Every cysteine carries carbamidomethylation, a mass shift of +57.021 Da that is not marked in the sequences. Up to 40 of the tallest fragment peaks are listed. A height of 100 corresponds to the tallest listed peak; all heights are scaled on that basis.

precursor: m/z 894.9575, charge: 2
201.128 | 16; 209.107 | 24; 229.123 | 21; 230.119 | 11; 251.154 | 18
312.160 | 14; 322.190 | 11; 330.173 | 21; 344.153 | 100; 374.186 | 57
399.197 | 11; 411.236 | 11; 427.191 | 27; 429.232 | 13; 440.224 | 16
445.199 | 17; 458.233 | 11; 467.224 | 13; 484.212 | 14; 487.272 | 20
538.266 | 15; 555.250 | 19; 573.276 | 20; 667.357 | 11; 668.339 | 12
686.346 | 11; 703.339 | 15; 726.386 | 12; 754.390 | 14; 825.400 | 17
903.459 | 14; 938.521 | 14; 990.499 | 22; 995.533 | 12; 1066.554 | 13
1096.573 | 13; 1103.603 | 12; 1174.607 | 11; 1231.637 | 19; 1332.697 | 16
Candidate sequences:
- IDDLTGALSSLSELHAF (prob. 0.99)
PTMs: none | Chemical formula: C79H125N19O28 | Theoretical neutral mass: 1787.8941 Da | Protein's organism: Sparus aurata | Specificity: one end was not made by the enzyme | Order taken from the database: I1-D2, S10-L11, S12-E13, H15-F17
Labelled peaks: 201.13 is a2, 209.11 is internal HA, 229.12 is b2, 230.12 is internal TGA, 251.15 is internal LH, 312.16 is internal DLT-H2O, 322.19 is internal LHA, 330.17 is internal DLT, 344.15 is b3, 374.19 is y3, 445.20 is internal DDLT, 467.22 is internal SELH, 487.27 is y4, 668.34 is b7-H2O, 686.35 is b7, 703.34 is y6, 903.46 is y8, 990.50 is y9, 1103.60 is y10, 1174.61 is y11, 1231.64 is y12, 1332.70 is y13

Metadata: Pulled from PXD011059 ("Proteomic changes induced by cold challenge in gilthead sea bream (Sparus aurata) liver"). In terms of species, the sample is from Sparus aurata. Conditions of this sample: material: liver (pool of three fish); time: t1 (end of 4-week cooling to 11 °C); medium: experimental feed formulation; setting: recirculating aquaculture system tanks; extract: urea/thiourea/CHAPS protein extract, filter-aided tryptic digest. enzyme=trypsin. Acquisition instrument: Q-Tof Ultima.